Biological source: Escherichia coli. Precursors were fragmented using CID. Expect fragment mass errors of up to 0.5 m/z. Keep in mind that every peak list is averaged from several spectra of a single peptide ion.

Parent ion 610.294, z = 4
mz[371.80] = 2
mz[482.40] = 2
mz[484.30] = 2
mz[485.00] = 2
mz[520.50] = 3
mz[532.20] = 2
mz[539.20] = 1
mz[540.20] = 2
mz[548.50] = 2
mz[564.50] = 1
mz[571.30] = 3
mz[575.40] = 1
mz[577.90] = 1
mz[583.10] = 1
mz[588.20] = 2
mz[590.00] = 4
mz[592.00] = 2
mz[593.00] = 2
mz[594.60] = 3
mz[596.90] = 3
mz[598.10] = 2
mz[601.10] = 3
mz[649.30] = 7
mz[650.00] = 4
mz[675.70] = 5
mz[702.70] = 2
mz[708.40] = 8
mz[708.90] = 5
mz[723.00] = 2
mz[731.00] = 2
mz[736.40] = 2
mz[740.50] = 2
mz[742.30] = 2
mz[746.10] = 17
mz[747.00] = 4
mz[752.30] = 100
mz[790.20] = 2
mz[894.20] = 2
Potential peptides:
  ALMVHVGGDNM[Oxidation]SDQPKPLGGGGER (85%)
  ALM[Oxidation]VHVGGDNMSDQPKPLGGGGER (10%)
PTMs: oxidation on M11
Monoisotopic mass: 2437.1478 Da
Explained intensity: 66%
Order taken from the database: A1-L2, M3-G7, G8-M11, S12-Q14, P15-K16, P17-R24
Identified fragments for the first candidate: 371.80 (y8++), 484.30 (y10++ +PK), 649.30 (y13++ +SDQ), 752.30 (y22+++), 708.40 (b7+), 571.30 (b11++), 746.10 (y22-H2O+++)